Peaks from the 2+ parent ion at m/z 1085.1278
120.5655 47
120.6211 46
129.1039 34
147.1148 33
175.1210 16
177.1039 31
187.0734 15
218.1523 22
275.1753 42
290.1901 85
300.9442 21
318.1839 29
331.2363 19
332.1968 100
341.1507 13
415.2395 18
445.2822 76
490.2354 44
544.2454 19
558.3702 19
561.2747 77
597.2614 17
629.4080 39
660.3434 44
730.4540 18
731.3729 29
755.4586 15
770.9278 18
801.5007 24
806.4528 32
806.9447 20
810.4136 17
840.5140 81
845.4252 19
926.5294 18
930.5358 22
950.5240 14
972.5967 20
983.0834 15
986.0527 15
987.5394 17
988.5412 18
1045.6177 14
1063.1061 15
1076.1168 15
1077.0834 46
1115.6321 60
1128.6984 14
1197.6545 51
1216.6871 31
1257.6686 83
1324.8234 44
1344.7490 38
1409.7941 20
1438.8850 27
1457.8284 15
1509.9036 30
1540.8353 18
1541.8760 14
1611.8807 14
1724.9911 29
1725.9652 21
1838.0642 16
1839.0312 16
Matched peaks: y1 147.11, y2 218.15, y3 275.18, y4 332.20, y5 445.28, y6 558.37, y7 629.41, y10 972.60, y11 1128.70, y13 1324.82, y14 1438.89, y15 1509.90, y15++ 755.46, y17++ 840.51, y19++ 926.53, y20++ 983.08, b2 318.18, b4 490.24, b5 561.27, b6 660.34, b7 731.37, b8 845.43, b11 1197.65, b14 1540.84, b14++ 770.93, b15 1611.88, b15++ 806.45, b16 1724.99, b17 1838.06, y1-H2O 129.10, a1 177.10, a2 290.19, prec-H2O++ 1076.12, internal DA 187.07, internal PFVA 415.24
What it could be:
  [+57.0215]-FLGDAVANPVRPFVAIIGGAK: 85%
Modified residues: carbamidomethylation on the N-terminus
Formula: C101H161N27O26
Matched intensity: 62%
Bonds covered: 16 of 20
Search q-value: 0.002
Measured neutral mass: 2168.241 Da
Order not fixed by the main ion series: G3-D4, P9-V10, P12-V14

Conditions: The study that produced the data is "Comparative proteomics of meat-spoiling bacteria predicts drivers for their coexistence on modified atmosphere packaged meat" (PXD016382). The sample: material: bacterial cells; medium: meat simulation medium; time: exponential growth phase. Digestion of the proteins employed trypsin. The peptide ions were fragmented by HCD; the mass spectrometer was Q Exactive HF-X.